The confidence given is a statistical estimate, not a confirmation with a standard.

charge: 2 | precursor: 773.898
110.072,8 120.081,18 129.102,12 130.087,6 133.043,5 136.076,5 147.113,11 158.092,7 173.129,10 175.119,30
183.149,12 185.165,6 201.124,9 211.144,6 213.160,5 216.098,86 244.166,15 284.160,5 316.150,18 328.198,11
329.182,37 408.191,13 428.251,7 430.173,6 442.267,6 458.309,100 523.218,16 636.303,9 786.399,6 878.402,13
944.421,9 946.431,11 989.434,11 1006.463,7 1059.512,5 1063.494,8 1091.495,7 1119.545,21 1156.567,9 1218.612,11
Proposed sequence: TNIVLQNQIDC(+57.02)TK
Chance of being right: 99%
Modifications: carbamidomethylation on C11
Theoretical neutral mass: 1545.7821 Da
Bonds covered: 9 of 12
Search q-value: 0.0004
Neutral mass: 1545.781 Da
Stretches of unproven order: T1-N2, N7-Q8, C11-T12
Labelled peaks:
ion	m/z
y1-H2O	129.102
y1-NH3	130.087
immonium C(cam)	133.043
y1	147.113
internal IV-CO	185.165
internal IV	213.160
b2	216.098
b3	329.182
y3	408.191
b4	428.251
y4	523.218
y5	636.303
y7	878.402
y8-NH3	989.434
y8	1006.463
y9	1119.545
y10	1218.612

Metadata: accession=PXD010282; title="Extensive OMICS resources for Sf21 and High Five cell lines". The study's record names Spodoptera frugiperda and Trichoplusia ni. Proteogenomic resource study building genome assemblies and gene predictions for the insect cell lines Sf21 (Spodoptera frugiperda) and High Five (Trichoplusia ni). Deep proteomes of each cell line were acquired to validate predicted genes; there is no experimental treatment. Experimental condition: strain: Sf21; material: cells; extract: tryptic peptides, high pH reversed-phase prefractionated; method: MaxQuant Andromeda peak list, HCD FTMS. The protein sample was treated with trypsin for digestion. The peak lists were processed by MaxQuant, which moves fragments of known charge to their 1+ m/z.